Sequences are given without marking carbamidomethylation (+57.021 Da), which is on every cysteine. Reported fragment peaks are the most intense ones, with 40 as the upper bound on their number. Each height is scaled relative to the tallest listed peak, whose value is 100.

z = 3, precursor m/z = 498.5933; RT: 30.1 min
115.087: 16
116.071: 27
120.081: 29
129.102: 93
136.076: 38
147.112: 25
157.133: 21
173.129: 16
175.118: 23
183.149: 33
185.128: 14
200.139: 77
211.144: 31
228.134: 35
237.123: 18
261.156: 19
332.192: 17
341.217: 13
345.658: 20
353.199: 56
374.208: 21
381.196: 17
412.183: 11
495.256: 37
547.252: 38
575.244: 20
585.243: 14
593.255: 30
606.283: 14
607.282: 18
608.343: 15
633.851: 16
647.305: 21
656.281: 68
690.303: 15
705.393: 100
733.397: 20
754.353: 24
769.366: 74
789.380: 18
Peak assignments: {"y1-18": 129.102, "Y immonium": 136.076, "y1": 147.112, "y2": 261.156, "y3": 332.192, "b6^2": 345.658, "y6^2": 353.199, "internal PLY": 374.208, "y4": 495.256, "b5-18": 575.244, "b5": 593.255, "y5": 608.343, "b6": 690.303, "y6": 705.393, "b7": 789.380}
Rank 1: YKEGDPVPLYANK
Probability: 99%
Elemental formula: C69H104N16O21
Theoretical neutral mass: 1492.7562 Da
Explained intensity: 43%
Cleavages seen: 8 of 12
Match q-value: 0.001

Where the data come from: The protease used was trypsin. The mass spectrometer used for acquisition was Q Exactive HF.